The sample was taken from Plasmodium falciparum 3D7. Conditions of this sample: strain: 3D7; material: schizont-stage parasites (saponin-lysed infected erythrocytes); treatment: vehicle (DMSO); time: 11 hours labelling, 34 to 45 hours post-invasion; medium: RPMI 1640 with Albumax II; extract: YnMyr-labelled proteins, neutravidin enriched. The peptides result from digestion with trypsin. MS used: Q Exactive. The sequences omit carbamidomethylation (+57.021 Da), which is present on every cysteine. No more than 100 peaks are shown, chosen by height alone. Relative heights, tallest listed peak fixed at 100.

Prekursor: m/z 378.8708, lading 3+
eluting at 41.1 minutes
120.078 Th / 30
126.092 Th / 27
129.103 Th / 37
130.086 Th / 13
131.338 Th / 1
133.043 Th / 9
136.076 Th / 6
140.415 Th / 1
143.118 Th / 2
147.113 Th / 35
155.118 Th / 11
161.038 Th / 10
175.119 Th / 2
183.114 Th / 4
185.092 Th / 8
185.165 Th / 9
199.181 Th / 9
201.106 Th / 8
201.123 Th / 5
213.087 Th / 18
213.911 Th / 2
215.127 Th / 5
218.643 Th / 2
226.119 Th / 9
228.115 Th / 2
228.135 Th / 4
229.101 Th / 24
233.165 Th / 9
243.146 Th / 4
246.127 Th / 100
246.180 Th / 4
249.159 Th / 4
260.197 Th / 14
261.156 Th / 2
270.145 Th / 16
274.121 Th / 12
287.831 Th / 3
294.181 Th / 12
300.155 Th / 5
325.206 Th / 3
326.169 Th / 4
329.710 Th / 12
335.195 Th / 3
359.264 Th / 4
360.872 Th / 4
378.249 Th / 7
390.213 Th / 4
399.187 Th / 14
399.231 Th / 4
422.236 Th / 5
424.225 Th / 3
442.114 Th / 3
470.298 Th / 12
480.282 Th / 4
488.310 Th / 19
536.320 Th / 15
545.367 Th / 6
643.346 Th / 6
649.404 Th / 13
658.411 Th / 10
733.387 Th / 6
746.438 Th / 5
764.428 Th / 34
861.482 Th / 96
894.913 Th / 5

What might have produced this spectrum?
CLPDLNKFK
Posterior probability: 98%
Lower-ranked matches: none

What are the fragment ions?
147.113: y1, 294.181: y2, 536.320: y4, 649.404: y5, 325.206: y5 2+, 764.428: y6, 861.482: y7, 287.831: y7 3+, 274.121: b2, 129.103: y1-H2O, 130.086: y1-NH3, 422.236: y7-H2O 2+, 133.043: a1, 246.127: a2, 185.092: internal PD-CO, 213.087: internal PD, 228.135: internal LN, 243.146: internal NK, 326.169: internal LPD, 390.213: internal NKF